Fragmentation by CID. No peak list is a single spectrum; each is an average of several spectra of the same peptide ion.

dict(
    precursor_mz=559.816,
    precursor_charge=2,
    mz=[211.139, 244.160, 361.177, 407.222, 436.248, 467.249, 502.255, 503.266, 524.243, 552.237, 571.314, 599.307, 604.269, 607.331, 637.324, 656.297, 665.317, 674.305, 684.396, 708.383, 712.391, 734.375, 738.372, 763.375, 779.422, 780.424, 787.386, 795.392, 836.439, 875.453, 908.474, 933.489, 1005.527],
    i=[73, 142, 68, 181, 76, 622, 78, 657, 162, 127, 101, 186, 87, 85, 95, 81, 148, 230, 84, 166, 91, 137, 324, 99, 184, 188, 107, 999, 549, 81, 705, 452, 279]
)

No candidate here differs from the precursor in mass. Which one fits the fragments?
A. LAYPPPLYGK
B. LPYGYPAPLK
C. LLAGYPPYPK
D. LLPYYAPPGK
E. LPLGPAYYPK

E: LPLGPAYYPK.

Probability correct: 99%
Identified fragments: 211.139 [b2], 244.160 [y2], 361.177 [y6-NH3(2+)], 407.222 [y3], 436.248 [internal-PLGPA], 503.266 [y9(2+)], 599.307 [internal-PLGPAY], 684.396 [a7], 712.391 [b7], 738.372 [y6], 795.392 [y7], 875.453 [b8], 908.474 [y8], 1005.527 [y9]